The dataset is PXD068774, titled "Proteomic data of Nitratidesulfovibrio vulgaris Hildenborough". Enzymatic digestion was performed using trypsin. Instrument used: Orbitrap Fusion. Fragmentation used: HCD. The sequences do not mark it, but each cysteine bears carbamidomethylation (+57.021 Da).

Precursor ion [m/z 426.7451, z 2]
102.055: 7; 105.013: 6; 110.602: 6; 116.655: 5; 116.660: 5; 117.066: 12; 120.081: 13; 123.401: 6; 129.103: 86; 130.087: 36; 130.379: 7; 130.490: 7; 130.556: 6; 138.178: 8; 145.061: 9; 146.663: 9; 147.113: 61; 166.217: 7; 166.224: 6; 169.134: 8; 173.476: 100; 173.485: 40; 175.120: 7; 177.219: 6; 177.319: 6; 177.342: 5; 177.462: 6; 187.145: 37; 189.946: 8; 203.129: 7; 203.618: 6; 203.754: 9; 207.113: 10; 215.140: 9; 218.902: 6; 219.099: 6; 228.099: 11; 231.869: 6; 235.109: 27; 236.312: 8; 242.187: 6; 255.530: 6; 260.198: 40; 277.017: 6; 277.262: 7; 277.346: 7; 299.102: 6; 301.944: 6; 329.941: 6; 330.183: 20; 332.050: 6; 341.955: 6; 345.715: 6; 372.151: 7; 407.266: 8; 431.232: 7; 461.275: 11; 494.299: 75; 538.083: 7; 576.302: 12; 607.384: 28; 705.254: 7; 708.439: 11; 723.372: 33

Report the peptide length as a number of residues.
The peptide has 8 residues.

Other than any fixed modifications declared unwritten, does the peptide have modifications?
Negative.

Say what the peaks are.
117.066 a2
120.081 Imm-F
129.103 y1-H2O
130.087 y1-NH3
145.061 b2
147.113 y1
228.099 b3-H2O
242.187 y2-H2O
260.198 y2
345.715 y6-H2O++
407.266 y3
461.275 int(ISFL)
494.299 y4
607.384 y5

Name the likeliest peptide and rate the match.
GSTISFLK
Conf.: near certain, 99%
Not ruled out: n/a

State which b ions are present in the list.
b2.

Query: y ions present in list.
y1, y2, y3, y4 and y5.

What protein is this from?
Hypoxanthine phosphoribosyltransferase (hpt, Q72BP6), residues 76 to 83.

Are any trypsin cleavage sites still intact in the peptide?
Missed sites: 0.